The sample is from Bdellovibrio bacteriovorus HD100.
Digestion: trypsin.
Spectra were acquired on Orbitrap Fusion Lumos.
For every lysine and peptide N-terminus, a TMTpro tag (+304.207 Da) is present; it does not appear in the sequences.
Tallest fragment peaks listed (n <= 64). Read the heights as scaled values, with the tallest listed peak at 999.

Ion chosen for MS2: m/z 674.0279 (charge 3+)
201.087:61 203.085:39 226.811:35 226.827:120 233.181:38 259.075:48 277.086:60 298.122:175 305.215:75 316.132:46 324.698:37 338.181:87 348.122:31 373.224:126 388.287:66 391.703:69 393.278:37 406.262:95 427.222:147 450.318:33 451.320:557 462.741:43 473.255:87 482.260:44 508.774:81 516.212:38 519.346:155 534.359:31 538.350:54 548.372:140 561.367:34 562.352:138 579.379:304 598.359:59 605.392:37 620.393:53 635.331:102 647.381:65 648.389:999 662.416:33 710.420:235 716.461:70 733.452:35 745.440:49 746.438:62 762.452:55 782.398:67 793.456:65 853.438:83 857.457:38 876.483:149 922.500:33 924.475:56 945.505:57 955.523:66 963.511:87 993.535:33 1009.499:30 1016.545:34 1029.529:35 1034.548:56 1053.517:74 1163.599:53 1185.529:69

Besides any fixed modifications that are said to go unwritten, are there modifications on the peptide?
Yes; oxidation on M12.

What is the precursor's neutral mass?
It is 2019.062 Da, since (m/z − 1.00728) × 3 gives that value.

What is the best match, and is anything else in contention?
1. TNDFAAEVAAQM[Oxidation]K [99%]

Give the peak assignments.
451.320 y1; 635.331 b3; 406.262 b1; 853.438 b5; 305.215 cleaved tag; 1053.517 b7; 782.398 b4; 598.359 y2; 924.475 b6; 733.452 y4-CH4SO; 662.416 y3-CH4SO; 534.359 y2-CH4SO
Likely interfering peptide: TLEPMSAEM[Oxidation]MQK, 3+, precursor 674.02. Ions: 519.346 b2; 579.379 y2; 648.389 b3; 710.420 y3; 745.440 b4; 857.457 y4; 876.483 b5; 963.511 b6; 1034.548 b7; 1163.599 b8